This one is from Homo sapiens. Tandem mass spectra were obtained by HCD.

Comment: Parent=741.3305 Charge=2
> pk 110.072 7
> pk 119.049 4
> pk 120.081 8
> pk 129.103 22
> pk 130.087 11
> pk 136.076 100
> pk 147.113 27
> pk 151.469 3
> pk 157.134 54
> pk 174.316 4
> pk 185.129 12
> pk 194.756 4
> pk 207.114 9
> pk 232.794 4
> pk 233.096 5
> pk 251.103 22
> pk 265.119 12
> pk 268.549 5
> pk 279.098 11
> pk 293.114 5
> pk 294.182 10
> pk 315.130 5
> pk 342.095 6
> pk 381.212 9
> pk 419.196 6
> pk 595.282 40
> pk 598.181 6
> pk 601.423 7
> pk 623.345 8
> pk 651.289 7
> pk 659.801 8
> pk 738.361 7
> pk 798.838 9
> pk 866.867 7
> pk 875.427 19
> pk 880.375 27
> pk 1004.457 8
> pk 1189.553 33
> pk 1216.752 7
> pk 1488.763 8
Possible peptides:
1) YEGQEHDELSFK | 99%
Modified residues: none | Elemental formula: C65H92N16O24 | Precursor mass error: -0.4 ppm | Share of listed intensity explained: 58% | Bonds covered: 7 of 11 | Protein: Protein kinase C and casein kinase substrate in neurons protein 2 (PACSIN2, Q9UNF0) | Organism: Homo sapiens
Fragment ions: 136.076 Y immonium, 595.282 y10 2+, 1189.553 y10, 147.113 y1, 129.103 y1-H2O, 875.427 y7, 265.119 a2, 130.087 y1-NH3, 294.182 y2, 381.212 y3, 623.345 y5, 659.801 y11 2+, 120.081 F immonium, 651.289 y11-NH3 2+, 110.072 H immonium, 315.130 internal-EGQ, 293.114 b2